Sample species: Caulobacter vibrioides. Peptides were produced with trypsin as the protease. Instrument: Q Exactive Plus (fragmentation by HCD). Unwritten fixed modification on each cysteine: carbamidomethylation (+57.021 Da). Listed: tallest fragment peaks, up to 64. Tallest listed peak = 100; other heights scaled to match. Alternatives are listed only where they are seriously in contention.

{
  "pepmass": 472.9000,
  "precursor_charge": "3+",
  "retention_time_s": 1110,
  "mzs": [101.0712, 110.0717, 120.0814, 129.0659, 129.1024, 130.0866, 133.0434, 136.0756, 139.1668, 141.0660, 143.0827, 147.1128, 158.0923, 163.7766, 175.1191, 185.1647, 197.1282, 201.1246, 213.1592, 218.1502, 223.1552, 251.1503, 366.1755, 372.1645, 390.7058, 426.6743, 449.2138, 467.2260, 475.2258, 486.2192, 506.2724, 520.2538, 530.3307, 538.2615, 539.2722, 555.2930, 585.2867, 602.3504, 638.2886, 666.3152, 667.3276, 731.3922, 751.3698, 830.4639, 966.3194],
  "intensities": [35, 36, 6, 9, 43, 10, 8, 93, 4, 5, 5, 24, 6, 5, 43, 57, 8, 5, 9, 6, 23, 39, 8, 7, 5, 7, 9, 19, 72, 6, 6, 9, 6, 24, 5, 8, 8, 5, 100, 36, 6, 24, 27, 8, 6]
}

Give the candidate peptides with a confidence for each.
HIDTAQIYGNER
Confidence in the match: 0.99

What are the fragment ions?
Q immonium = 101.0712 | H immonium = 110.0717 | Y immonium = 136.0756 | y1-NH3 = 158.0923 | y1 = 175.1191 | a2 = 223.1552 | b2 = 251.1503 | b3 = 366.1755 | b4-H2O = 449.2138 | b4 = 467.2260 | y4 = 475.2258 | b5-H2O = 520.2538 | b5 = 538.2615 | y5 = 638.2886 | b6 = 666.3152 | y6 = 751.3698

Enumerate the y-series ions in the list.
y1, y4, y5 and y6.

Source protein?
2,5-diketo-D-gluconic acid reductase (CCNA_03541, A0A0H3CDD0), residues 44 to 55.

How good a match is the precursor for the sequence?
m/z calculated: 472.9004. Resulting error: -0.8 ppm.